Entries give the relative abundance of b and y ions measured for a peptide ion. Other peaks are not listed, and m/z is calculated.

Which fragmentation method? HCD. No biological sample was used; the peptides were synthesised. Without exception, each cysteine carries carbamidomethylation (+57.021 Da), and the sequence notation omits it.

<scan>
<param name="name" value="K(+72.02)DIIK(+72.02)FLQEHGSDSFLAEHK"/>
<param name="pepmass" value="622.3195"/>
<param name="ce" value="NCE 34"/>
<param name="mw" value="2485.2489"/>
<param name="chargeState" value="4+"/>
<moz>147.1128 162.0887 207.1108 242.6293 248.1497 284.1717 299.1714 316.1503 371.7209 372.7056 413.2143 416.2216 429.2344 484.2514 485.2610 542.3184 597.3355 614.2913 630.3477 648.9865 678.8126 686.6812 742.4345 742.8419 744.4039 799.3839 828.4174 831.4359 871.9334 872.9181 889.5029 946.4629 972.9761 1029.5182 1033.4949 1090.5164 1227.5753 1356.6179</moz>
<RelativeIntensity>12 2 6 3 4 46 11 75 6 2 16 2 100 76 18 41 48 17 3 4 7 4 23 7 7 25 7 7 4 27 14 6 20 6 6 21 14 3</RelativeIntensity>
<label>"y1" "y4^3" "y3^2" "y4^2" "b5^3" "y2" "y5^2" "b2" "b5^2" "y6^2" "y3" "y7^2" "b3" "y4" "b11^3" "b4" "y5" "y11^2" "b9^2" "y16^3" "y12^2" "y17^3" "b5" "y13^2" "y6" "y14^2" "b13^2" "y7" "b14^2" "y15^2" "b6" "y8" "y16^2" "y17^2" "y9" "y10" "y11" "y12"</label>
</scan>

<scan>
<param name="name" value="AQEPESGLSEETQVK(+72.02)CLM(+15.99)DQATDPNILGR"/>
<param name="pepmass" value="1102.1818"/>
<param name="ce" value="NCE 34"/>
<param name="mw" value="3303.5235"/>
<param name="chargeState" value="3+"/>
<moz>175.1190 200.1030 232.1404 345.2245 669.4042 812.3785 885.4789 956.5160</moz>
<RelativeIntensity>100 9 11 11 67 12 25 12</RelativeIntensity>
<label>"y1" "b2" "y2" "y3" "y6" "b8" "y8" "y9"</label>
</scan>

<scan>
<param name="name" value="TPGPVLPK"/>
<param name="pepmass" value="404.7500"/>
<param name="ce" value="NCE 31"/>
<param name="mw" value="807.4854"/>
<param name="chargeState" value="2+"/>
<moz>147.1128 199.1077 244.1656 256.1292 277.1891 305.6998 354.2262 357.2496 452.2504 456.3181 553.3708 565.3344 610.3923 707.4450</moz>
<RelativeIntensity>26 31 45 6 12 8 100 11 2 2 21 4 48 17</RelativeIntensity>
<label>"y1" "b2" "y2" "b3" "y5^2" "y6^2" "y7^2" "y3" "b5" "y4" "y5" "b6" "y6" "y7"</label>
</scan>

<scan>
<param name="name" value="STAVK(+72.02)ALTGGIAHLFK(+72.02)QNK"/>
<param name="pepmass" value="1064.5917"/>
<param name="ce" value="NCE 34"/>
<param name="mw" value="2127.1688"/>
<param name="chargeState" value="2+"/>
<moz>147.1128 189.0870 260.1241 261.1557 359.1925 389.2143 559.3086 589.3304 630.3457 693.3804 736.3988 743.4298 785.4410 849.4828 885.4991 986.5418 1057.5789 1170.6630 1227.6844 1279.7004 1284.7059 1385.7535 1392.7845 1498.8376 1569.8748 1769.9908</moz>
<RelativeIntensity>11 11 66 31 55 16 29 44 29 8 52 15 6 48 11 52 43 13 27 13 83 100 9 56 73 29</RelativeIntensity>
<label>"y1" "b2" "b3" "y2" "b4" "y3" "b5" "y4" "b6" "y12^2" "y5" "b7" "y14^2" "y6" "y15^2" "y7" "y8" "y9" "y10" "b13" "y11" "y12" "b14" "y13" "y14" "y15"</label>
</scan>

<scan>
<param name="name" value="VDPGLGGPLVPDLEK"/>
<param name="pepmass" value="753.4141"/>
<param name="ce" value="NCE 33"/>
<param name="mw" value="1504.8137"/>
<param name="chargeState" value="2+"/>
<moz>147.1128 215.1026 276.1554 312.1554 369.1768 389.2395 455.7658 482.2609 484.2766 504.2664 539.2824 569.3293 596.3038 597.8401 601.3192 646.3665 700.3876 806.4407 813.4716 905.5091 910.5244 967.5459 1024.5674 1137.6514 1194.6729 1291.7256</moz>
<RelativeIntensity>8 4 7 1 8 13 2 8 1 3 3 1 4 1 100 38 11 4 2 3 23 16 42 6 11 4</RelativeIntensity>
<label>"y1" "b2" "y2" "b3" "b4" "y3" "y8^2" "b5" "y9^2" "y4" "b6" "y11^2" "b7" "y12^2" "y5" "y13^2" "y6" "b9" "y7" "b10" "y8" "y9" "y10" "y11" "y12" "y13"</label>
</scan>

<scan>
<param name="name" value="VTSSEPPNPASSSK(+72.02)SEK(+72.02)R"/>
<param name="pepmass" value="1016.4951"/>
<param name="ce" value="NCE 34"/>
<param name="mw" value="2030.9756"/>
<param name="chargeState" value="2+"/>
<moz>175.1190 201.1234 375.2350 591.3097 610.8095 716.3574 764.8837 791.4258 812.3785 878.4578 965.4898 1052.5219 1123.5590 1220.6117 1334.6547 1431.7074 1528.7601 1657.8027</moz>
<RelativeIntensity>6 4 5 4 5 6 100 3 2 4 7 12 4 39 5 17 37 1</RelativeIntensity>
<label>"y1" "b2" "y2" "y4" "y10^2" "y12^2" "y13^2" "y5" "b8" "y6" "y7" "y8" "y9" "y10" "y11" "y12" "y13" "y14"</label>
</scan>

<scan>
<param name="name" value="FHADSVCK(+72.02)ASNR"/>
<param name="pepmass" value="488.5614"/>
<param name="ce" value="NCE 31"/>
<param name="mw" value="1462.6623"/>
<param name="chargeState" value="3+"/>
<moz>175.1190 224.1192 285.1346 289.1619 324.1772 329.1532 356.1717 376.1939 447.2310 471.1987 544.7451 554.7562 558.2307 647.3471 657.2991 807.3777 1088.4829</moz>
<RelativeIntensity>12 1 23 7 9 1 9 51 100 14 1 1 21 41 24 1 1</RelativeIntensity>
<label>"y1" "y4^2" "b2" "y2" "y5^2" "b6^2" "b3" "y3" "y4" "b4" "b9^2" "y9^2" "b5" "y5" "b6" "y6" "b9"</label>
</scan>

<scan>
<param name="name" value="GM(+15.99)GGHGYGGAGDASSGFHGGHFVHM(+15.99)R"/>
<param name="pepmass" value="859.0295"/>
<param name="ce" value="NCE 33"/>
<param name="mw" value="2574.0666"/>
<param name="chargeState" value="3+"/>
<moz>175.1190 456.1660 620.7933 692.8200 705.3501 771.8546 921.9081 950.4188 956.4519 1031.9504 1033.3793 1060.4612</moz>
<RelativeIntensity>68 63 41 55 57 58 44 96 87 50 60 100</RelativeIntensity>
<label>"y1" "b5" "y10^2" "y12^2" "y5" "y14^2" "y18^2" "y19^2" "y8" "y20^2" "b12" "y21^2"</label>
</scan>

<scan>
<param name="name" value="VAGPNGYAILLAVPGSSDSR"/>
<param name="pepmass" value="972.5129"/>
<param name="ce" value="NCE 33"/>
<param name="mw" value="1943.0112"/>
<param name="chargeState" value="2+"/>
<moz>171.1128 175.1190 228.1343 262.1510 377.1779 439.2299 464.2100 496.2514 551.2420 608.2634 659.3148 705.3162 730.3519 804.3846 843.4359 875.4218 956.5200 988.5058 1069.6040 1101.5898 1140.6411 1214.6740 1285.7111 1448.7744 1505.7958 1619.8387</moz>
<RelativeIntensity>2 6 2 35 2 2 1 3 1 3 4 100 4 23 5 43 4 41 3 55 2 33 36 8 9 2</RelativeIntensity>
<label>"b2" "y1" "b3" "y2" "y3" "b5" "y4" "b6" "y5" "y6" "b7" "y7" "b8" "y8" "b9" "y9" "b10" "y10" "b11" "y11" "b12" "y12" "y13" "y14" "y15" "y16"</label>
</scan>

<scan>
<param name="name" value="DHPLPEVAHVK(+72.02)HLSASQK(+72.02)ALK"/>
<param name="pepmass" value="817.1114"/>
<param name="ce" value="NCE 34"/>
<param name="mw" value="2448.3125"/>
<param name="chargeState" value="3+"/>
<moz>147.1128 253.0931 260.1969 331.2340 350.1459 463.2299 498.7485 531.3501 548.2827 577.8300 648.3408 659.4086 677.8881 716.8702 727.4223 746.4407 788.3937 795.9517 816.9283 817.4778 831.4703 859.4308 881.0045 904.5098 945.5258 959.9921 994.0522 996.4897 1017.5939 1050.5942 1095.5582 1095.5687 1099.1206 1154.6528 1295.6743 1354.7689 1453.8373 1590.8962 1661.9333 1761.0017 1987.0970</moz>
<RelativeIntensity>7 100 11 6 9 8 2 5 1 2 2 2 2 1 2 5 1 5 2 55 5 4 4 17 1 1 39 2 11 5 3 3 39 13 1 14 6 5 3 1 1</RelativeIntensity>
<label>"y1" "b2" "y2" "y3" "b3" "b4" "b9^2" "y4" "b10^2" "y10^2" "b11^2" "y5" "y11^2" "b12^2" "y12^2" "y6" "b7" "y13^2" "b14^2" "y7" "y14^2" "b8" "y15^2" "y8" "y16^2" "b17^2" "y17^2" "b9" "y9" "y18^2" "b10" "b19^2" "y19^2" "y10" "b11" "y11" "y12" "y13" "y14" "y15" "y17"</label>
</scan>

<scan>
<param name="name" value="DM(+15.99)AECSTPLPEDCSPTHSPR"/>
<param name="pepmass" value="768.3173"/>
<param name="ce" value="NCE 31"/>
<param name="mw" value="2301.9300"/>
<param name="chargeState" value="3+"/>
<moz>175.1190 248.6350 263.0696 272.1717 334.1067 347.6852 359.2037 391.2012 463.1493 496.2627 593.2513 597.3104 641.7776 694.3631 781.3951 797.3699 840.8859 1020.9411</moz>
<RelativeIntensity>46 3 82 30 37 6 20 8 18 6 1 7 1 21 13 100 2 3</RelativeIntensity>
<label>"y1" "y4^2" "b2" "y2" "b3" "y6^2" "y3" "y7^2" "b4" "y4" "y10^2" "y5" "y11^2" "y6" "y7" "y14^2" "y15^2" "y18^2"</label>
</scan>